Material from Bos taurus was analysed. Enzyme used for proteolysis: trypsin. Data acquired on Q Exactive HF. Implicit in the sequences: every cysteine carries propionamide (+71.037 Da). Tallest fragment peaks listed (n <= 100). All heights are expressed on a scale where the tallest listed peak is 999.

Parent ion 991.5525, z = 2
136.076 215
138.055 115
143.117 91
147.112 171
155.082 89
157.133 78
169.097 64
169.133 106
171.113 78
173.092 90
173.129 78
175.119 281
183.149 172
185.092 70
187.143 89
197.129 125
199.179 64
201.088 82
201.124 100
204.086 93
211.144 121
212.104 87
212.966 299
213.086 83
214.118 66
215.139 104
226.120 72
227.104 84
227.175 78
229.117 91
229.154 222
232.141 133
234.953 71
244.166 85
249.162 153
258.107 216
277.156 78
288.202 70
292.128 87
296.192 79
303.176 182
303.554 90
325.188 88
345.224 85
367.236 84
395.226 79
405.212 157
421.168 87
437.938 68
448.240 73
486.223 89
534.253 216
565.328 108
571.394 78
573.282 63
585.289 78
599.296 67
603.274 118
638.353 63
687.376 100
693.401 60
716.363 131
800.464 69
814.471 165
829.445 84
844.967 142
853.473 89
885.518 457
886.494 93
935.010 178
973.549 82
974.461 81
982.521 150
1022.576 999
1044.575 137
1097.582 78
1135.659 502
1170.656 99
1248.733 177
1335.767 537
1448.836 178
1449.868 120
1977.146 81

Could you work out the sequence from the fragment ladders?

The 2+ precursor at m/z 991.5525 corresponds to a neutral mass of 1981.090 Da.

From the C-terminus, the y series, with water plus one proton (19.018) as its origin:
y1 175.119: +156.101 = R
y2 232.141: +57.022 = G
y3 345.224: +113.083 = L/I
y5 571.394: +226.170 = a gap consistent with L/I + L/I
y7 814.471: +243.077 = a mass that would fit D + Q, or E + N
y8 885.518: +71.047 = A
y9 1022.576: +137.058 = H
y10 1135.659: +113.083 = L/I
y11 1248.733: +113.074 = L/I
y12 1335.767: +87.034 = S
y13 1448.836: +113.069 = L/I
From the last y ion up to MH+: 533.26 = a gap, not read here

From a start of one proton (1.007), the b ions read from the N-terminal end:
b2 277.156: +276.149 = a mass that would fit L/I + Y
b3 405.212: +128.056 = Q
b4 534.253: +129.041 = E
b? 1097.582: +563.329 = a gap, not read here

Reading, N- to C-terminus: [276.149 Da]QELSLLHA[243.077 Da][226.170 Da]LGR (unresolved stretches are given as masses). Read L as L or I.

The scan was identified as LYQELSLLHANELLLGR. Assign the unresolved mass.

Gap 276.149 -> LY (276.147)
Gap 243.077 -> NE (243.086)
Gap 226.170 -> LL (226.168)
The peptide's calculated mass is 1981.100 Da.

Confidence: 99%
Assignments: Y immonium = 136.076, internal LG-CO = 143.117, internal LG = 171.113, internal LS-CO = 173.129, y1 = 175.119, internal LL-CO = 199.179, internal LS = 201.124, internal LL = 227.175, y2 = 232.141, a2 = 249.162, internal QE = 258.107, b2 = 277.156, internal YQ = 292.128, y3 = 345.224, b3 = 405.212, internal YQE = 421.168, b4 = 534.253, y5 = 571.394, b6-H2O = 716.363, y7 = 814.471, b7-H2O = 829.445, y15-NH3++ = 844.967, y15++ = 853.473, y8 = 885.518, y16++ = 935.010, y9 = 1022.576, b9 = 1097.582, y10 = 1135.659, y11 = 1248.733, y12 = 1335.767, y13 = 1448.836